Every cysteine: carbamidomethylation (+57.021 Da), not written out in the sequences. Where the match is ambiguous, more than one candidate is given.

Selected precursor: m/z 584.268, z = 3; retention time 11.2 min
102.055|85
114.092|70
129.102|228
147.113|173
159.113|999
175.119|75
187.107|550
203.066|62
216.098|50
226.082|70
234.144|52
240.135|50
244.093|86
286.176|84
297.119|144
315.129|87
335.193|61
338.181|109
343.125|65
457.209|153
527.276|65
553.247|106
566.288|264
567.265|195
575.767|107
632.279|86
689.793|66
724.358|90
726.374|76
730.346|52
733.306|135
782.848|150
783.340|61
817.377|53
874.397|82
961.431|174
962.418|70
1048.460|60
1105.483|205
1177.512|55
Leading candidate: SVVSDSAGSSGSSNGHTSK, firm
Modified residues: none | Formula: C67H111N23O32 | Calculated mass: 1749.7765 Da | Share of listed intensity explained: 63% | Bonds covered: 13 of 18 | Observed mass: 1749.782 Da
Explained peaks: 147.11 [y1], 234.14 [y2], 335.19 [y3], 730.35 [y7], 817.38 [y8], 874.40 [y9], 961.43 [y10], 1048.46 [y11], 1105.48 [y12], 553.25 [y12^2], 632.28 [y14^2], 689.79 [y15^2], 733.31 [y16^2], 782.85 [y17^2], 187.11 [b2], 286.18 [b3], 129.10 [y1-18], 159.11 [a2], 203.07 [internal-SD], 216.10 [internal-SAG]

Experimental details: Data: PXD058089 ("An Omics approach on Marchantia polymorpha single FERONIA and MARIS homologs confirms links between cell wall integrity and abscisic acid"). The sample was taken from Marchantia polymorpha. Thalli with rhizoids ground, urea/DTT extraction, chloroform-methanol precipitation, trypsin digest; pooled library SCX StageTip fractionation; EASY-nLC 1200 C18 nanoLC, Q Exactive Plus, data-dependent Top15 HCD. Experimental condition: run type: fraction series; material: thallus with rhizoids; pooled conditions: Tak-1, Tak-2, Mpfer-1, Mpmri-1; extract: strong cation exchange fractionation; fraction: SCX fraction 5. The proteins underwent trypsin digestion. These are HCD spectra acquired on Q Exactive Plus.